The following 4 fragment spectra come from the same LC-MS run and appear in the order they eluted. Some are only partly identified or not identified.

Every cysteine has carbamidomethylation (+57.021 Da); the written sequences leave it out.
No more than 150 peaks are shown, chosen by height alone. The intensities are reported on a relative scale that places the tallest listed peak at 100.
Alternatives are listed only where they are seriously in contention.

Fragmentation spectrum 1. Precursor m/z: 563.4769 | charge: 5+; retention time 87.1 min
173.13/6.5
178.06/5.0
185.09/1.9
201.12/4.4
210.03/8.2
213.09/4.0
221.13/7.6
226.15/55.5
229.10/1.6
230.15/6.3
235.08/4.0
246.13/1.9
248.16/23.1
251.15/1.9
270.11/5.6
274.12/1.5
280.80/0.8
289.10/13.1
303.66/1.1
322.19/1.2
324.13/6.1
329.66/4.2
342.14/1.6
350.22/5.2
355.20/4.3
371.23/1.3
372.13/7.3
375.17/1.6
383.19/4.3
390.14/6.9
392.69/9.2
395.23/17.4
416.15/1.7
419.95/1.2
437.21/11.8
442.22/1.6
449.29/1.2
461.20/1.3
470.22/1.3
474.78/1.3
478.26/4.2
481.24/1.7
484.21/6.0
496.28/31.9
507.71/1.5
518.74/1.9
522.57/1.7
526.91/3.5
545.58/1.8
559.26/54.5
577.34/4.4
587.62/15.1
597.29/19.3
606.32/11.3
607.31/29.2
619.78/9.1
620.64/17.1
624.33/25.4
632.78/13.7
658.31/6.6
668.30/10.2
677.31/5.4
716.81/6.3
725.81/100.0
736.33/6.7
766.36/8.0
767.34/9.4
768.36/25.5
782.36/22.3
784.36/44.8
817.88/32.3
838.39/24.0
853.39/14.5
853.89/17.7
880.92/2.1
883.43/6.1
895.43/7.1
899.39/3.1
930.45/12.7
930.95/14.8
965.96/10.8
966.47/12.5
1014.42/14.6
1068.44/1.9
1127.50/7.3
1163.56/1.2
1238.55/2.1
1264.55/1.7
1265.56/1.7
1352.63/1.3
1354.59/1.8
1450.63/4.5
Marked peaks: 248.16: y2 | 395.23: y3 | 496.28: y4 | 624.33: y5 | 784.36: y6 | 392.69: y6(2+) | 883.43: y7 | 442.22: y7(2+) | 226.15: b2 | 481.24: b9(2+) | 838.39: b15(2+) | 559.26: b15(3+) | 930.45: b17(2+) | 620.64: b17(3+) | 965.96: b18(2+) | 230.15: y2-H2O | 478.26: y4-H2O | 606.32: y5-H2O | 607.31: y5-NH3 | 303.66: y5-H2O(2+) | 766.36: y6-H2O | 767.34: y6-NH3 | 173.13: internal LS-CO | 185.09: internal PD-CO | 201.12: internal LS | 213.09: internal PD | 251.15: internal IH | 270.11: internal PDG | 289.10: internal CQ | 322.19: internal IHA | 324.13: internal HAD | 372.13: internal CQT-H2O | 383.19: internal PDGL | 390.14: internal CQT | 416.15: internal HYD | 437.21: internal DIHA | 470.22: internal PDGLS | 930.95: b17(2+) M+1 | 966.47: b18(2+) M+1
Shortlist:
1) PKPDGLSEHYDIHADIAAVCQTFTK (fairly confident)
Monoisotopic mass: 2812.3490 Da; Bond coverage: 10 of 24; Stretches of unproven order: P1-K2, P3-H9, Y10-D15, I16-A17, T24-K25

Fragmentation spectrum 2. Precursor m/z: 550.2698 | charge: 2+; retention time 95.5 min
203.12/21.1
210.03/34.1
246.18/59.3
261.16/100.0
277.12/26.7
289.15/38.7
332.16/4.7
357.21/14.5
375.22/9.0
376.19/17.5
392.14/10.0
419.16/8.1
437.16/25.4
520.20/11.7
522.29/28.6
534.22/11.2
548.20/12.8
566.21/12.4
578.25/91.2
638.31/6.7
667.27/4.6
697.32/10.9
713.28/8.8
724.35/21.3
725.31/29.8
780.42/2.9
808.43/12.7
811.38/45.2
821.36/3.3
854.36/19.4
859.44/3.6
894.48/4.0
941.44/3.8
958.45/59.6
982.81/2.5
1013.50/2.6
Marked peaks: none
Shortlist: unassigned

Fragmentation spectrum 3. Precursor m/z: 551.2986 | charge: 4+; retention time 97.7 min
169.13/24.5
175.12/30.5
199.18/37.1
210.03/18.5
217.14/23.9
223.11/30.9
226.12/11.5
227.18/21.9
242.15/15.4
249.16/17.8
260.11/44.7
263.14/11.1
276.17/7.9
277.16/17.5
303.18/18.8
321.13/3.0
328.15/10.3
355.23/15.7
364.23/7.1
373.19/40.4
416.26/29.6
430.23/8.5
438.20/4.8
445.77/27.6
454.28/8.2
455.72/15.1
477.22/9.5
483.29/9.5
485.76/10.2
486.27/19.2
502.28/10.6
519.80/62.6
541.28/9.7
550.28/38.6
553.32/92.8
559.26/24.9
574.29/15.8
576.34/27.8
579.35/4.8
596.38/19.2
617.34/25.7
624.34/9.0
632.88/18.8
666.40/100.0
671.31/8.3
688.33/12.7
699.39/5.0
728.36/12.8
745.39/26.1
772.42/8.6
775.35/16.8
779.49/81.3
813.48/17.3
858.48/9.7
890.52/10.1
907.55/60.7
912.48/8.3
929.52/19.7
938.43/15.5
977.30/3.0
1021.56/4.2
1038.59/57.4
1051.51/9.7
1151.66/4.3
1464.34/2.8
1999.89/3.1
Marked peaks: 175.12: y1 | 303.18: y2 | 416.26: y3 | 553.32: y4 | 666.40: y5 | 779.49: y6 | 907.55: y7 | 454.28: y7(2+) | 1038.59: y8 | 519.80: y8(2+) | 576.34: y9(2+) | 632.88: y10(2+) | 688.33: b6 | 775.35: b7 | 938.43: b8 | 1051.51: b9 | 890.52: y7-NH3 | 445.77: y7-NH3(2+) | 1021.56: y8-NH3 | 199.18: internal LI-CO | 227.18: internal LI | 242.15: internal QI | 260.11: internal MQ | 355.23: internal QIL | 364.23: internal ILH | 373.19: internal IMQ | 486.27: internal LIMQ
Shortlist:
1) KKDSN(+0.98)NSYLIMQILHLQR (tentative)
2) KKDSNN(+0.98)SYLIMQILHLQR (doubtful)
Too few site-determining ions to place the modification firmly.

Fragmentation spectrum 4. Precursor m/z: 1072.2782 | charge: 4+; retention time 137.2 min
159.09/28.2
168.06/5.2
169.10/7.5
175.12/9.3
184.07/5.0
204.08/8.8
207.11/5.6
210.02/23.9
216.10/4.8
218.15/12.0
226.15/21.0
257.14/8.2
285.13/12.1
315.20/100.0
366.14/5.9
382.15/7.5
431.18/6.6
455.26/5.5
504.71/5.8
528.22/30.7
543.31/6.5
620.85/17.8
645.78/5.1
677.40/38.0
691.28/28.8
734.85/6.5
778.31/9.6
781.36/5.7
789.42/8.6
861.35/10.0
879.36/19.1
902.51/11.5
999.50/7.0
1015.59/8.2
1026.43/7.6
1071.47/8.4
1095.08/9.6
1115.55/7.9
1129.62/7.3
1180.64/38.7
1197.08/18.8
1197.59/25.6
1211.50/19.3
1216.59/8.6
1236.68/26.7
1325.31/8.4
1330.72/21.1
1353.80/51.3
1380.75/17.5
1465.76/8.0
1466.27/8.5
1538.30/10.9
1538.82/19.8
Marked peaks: 218.15: y2 | 315.20: y3 | 543.31: y5 | 1380.75: y12 | 1129.62: y20(2+) | 1236.68: y22(2+) | 1538.30: y28(2+) | 285.13: b2 | 528.22: b5 | 691.28: b6 | 778.31: b7 | 879.36: b8 | 1026.43: b9 | 1211.50: b11 | 382.15: b3-H2O | 861.35: b8-H2O | 431.18: b8-H2O(2+) | 504.71: b9-H2O(2+) | 257.14: a2 | 169.10: internal PA | 216.10: internal QS | 159.09: immonium W
Shortlist:
1) HFDGAYSTFGQGSGN(+0.98)TWLTAFVLRSFGKAQSFIYIDPAK (leaning)
2) HFDGAYSTFGQGSGNTWLTAFVLRSFGKAQSFIYIDPAK picked at isotope +1 (doubtful)
The 1 Da shift has two readings: isotope or deamidation.

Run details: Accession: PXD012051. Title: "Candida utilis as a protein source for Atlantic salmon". Sample species: Salmo salar. Atlantic salmon were fed a fishmeal control diet or diets with soybean meal and/or Candida utilis yeast to study distal intestine responses and plasma proteome changes. Plasma from four fish per diet (fishmeal, soybean meal, soybean meal plus 200 g/kg C. utilis, fishmeal plus 200 g/kg C. utilis) was sampled after 30 days of feeding and analysed by label-free proteomics. Experimental condition: material: blood plasma. Proteins were digested with trypsin. These spectra were measured on Q Exactive.